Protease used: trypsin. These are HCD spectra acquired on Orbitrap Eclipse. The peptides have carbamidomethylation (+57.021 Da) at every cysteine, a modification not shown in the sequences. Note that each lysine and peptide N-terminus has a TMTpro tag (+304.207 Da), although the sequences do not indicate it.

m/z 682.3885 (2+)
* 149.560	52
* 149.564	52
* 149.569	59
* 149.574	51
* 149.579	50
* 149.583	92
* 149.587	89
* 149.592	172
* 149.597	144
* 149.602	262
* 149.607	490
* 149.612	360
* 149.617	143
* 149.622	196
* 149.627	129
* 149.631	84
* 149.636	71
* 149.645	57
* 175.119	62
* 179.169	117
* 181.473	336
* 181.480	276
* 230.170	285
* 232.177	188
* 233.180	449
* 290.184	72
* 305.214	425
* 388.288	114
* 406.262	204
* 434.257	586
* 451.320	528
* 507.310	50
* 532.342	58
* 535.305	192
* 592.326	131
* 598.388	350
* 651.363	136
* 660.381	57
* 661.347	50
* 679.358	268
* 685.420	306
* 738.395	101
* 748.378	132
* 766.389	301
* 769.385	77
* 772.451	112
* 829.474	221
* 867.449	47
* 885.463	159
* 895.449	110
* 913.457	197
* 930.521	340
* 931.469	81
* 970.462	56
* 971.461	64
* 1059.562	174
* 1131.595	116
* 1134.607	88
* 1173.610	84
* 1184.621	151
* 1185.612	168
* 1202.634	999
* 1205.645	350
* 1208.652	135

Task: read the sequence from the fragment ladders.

Neutral mass 1362.762 Da (precursor m/z 682.3885, 2+).

The y ions, taken from the C-terminus, build up from water plus a proton (19.018):
y1 451.320: +432.302 = K(+304.21)
y2 598.388: +147.068 = F
y3 685.420: +87.032 = S
y4 772.451: +87.031 = S
y5 829.474: +57.023 = G
y6 930.521: +101.047 = T
Step from the last y ion to MH+: 433.25 = E with the terminal +304.21

From the N-terminus, the b series, with one proton (1.007) as its origin:
b1 434.257: +433.250 = E with the terminal +304.21
b2 535.305: +101.048 = T
b3 592.326: +57.021 = G
b4 679.358: +87.032 = S
b5 766.389: +87.031 = S
b6 913.457: +147.068 = F
From the final b ion to the full peptide (MH+, water subtracted): 432.30 = K(+304.21)

It matches ETGSSFK, which is 1362.764 Da by calculation.

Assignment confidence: 0.99
What each peak is:
y1: 451.320
y2: 598.388
y3: 685.420
y4: 772.451
y5: 829.474
y6: 930.521
b1: 434.257
b2: 535.305
b3: 592.326
b4: 679.358
b5: 766.389
b6: 913.457
b4-H2O: 661.347
b5-H2O: 748.378
b6-H2O: 895.449
a1: 406.262
a2: 507.310
a4: 651.363
a5: 738.395
a6: 885.463
intact tag: 305.214